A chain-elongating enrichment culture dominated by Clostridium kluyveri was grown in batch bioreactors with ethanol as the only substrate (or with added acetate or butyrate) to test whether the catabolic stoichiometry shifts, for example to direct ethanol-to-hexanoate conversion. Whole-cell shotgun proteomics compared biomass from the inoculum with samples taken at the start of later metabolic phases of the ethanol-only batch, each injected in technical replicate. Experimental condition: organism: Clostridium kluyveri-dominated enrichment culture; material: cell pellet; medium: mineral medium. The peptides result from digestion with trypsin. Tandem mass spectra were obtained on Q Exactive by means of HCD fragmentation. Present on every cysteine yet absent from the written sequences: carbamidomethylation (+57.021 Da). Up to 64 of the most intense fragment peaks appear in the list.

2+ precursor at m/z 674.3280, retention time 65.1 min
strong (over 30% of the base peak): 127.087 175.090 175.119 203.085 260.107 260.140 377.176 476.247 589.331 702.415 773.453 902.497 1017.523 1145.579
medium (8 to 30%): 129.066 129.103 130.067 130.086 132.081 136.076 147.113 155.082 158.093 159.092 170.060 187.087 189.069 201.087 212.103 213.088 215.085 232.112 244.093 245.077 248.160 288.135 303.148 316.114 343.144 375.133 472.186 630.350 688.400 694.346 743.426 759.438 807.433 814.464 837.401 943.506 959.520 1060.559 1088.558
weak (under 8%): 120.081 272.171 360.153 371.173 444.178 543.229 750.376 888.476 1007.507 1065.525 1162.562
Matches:
#1 AMGADEAILVSDR [0.99]
Mods: none; Theoretical neutral mass: 1346.6500 Da; Precursor mass error: -6.4 ppm; Bond coverage: 10 of 12; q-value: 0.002; Precursor neutral mass: 1346.641 Da; Residues the ladder does not order: A1-M2, S11-D12
Peak identities:
* 129.066 = int GA
* 158.093 = y1-17
* 175.090 = a2
* 175.119 = y1
* 189.069 = int MG
* 201.087 = int EA
* 203.085 = b2
* 232.112 = a3
* 244.093 = int GAD
* 245.077 = int DE
* 260.107 = b3
* 316.114 = int ADE
* 360.153 = y3-17
* 375.133 = int MGAD
* 377.176 = y3
* 476.247 = y4
* 589.331 = y5
* 702.415 = y6
* 773.453 = y7
* 902.497 = y8
* 1017.523 = y9
* 1088.558 = y10
* 1145.579 = y11